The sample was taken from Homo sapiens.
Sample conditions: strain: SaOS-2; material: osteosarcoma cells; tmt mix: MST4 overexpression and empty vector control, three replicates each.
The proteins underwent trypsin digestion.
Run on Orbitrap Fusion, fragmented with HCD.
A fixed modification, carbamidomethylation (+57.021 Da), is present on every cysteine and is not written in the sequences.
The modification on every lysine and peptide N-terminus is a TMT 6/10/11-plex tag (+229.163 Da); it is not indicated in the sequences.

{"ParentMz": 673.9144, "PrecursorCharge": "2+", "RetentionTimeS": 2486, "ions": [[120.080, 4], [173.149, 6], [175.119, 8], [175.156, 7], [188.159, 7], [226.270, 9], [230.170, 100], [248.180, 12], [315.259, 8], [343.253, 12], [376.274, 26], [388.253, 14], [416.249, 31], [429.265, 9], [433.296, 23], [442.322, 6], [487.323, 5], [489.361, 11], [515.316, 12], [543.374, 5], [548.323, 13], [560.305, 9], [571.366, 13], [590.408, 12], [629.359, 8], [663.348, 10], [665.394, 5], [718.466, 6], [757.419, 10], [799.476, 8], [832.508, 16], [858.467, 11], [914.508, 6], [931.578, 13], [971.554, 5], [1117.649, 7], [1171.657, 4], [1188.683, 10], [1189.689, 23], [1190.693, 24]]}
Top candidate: WVNQTLK (0.99)
PTMs: only the fixed ones; Elemental formula: C57[13C]8H105N13[15N]2O15; Precursor error: +1.4 ppm; Intensity explained: 54%; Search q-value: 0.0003; Order taken from the database: none
Fragment assignments: 230.170 is whole tag; 376.274 is y1; 388.253 is a1; 416.249 is b1; 487.323 is a2; 489.361 is y2; 515.316 is b2; 590.408 is y3; 629.359 is b3; 665.394 is precursor-NH3++; 718.466 is y4; 757.419 is b4; 832.508 is y5; 858.467 is b5; 931.578 is y6; 971.554 is b6